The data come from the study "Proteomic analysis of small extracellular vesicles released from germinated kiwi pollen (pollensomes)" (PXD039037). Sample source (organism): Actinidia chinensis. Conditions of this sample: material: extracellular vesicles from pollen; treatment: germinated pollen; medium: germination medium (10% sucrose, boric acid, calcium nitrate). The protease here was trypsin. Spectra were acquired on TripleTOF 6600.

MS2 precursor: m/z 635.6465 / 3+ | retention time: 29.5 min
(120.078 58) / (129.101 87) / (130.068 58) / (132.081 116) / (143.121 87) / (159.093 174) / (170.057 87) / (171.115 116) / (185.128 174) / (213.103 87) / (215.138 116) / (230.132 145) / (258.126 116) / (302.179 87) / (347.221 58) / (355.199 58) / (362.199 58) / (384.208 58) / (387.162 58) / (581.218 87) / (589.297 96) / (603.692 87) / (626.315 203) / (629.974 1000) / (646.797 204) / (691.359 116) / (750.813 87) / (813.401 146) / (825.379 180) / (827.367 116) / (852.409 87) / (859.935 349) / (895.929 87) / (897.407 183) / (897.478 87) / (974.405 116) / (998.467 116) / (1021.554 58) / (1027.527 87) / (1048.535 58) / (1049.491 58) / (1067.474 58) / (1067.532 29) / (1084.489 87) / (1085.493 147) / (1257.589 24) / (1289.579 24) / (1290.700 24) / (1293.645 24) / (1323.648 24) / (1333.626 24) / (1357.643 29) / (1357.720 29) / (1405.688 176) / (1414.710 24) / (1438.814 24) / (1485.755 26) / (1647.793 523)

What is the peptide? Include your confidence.
WAELLDEDKNSIEAGSK (confidence 99%)

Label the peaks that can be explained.
p-NH3 3+ at 629.974 | y15 at 1647.793 | y16 2+ at 859.935 | y12 2+ at 646.797 | y13 at 1405.688 | imm(W) at 159.093 | a2 at 230.132 | b2 at 258.126 | y7 at 691.359 | y11 2+ at 589.297 | y4 at 362.199 | b3 at 387.162 | y10 at 1048.535 | b12 at 1414.710

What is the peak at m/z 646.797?
The peak at m/z 646.797 is the ion y12 2+, which here means the last 12 residues (DEDKNSIEAGSK), charge 2+.

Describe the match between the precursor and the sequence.
The m/z calculates to 635.6461, so the error is +0.7 ppm.

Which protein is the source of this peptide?
Phospholipase D (CEY00_Acc22169, A0A2R6PSH2), residues 125 to 141.

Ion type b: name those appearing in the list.
b2, b3 and b12.